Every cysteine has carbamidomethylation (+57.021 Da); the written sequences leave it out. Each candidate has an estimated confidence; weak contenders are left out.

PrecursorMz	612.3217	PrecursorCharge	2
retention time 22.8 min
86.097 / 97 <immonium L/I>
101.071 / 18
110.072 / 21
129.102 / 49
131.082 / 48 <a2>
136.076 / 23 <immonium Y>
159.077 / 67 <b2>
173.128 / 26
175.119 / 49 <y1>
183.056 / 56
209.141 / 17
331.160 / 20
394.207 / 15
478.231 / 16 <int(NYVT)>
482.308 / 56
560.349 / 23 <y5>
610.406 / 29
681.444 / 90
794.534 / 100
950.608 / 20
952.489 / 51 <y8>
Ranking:
- SALDNYVTGKR | 90%
Modifications: none
Elemental formula: C52H86N16O18
Error: -1.4 ppm
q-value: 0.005
Neutral mass: 1222.629 Da
Stretches of unproven order: S1-A2, D4-Y6, V7-K10

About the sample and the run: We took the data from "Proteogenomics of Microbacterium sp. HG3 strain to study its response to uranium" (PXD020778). Sample organism: Microbacterium sp. Sample details: strain: HG3. The proteins were cleaved with trypsin. Mass spectrometer used: Q Exactive HF.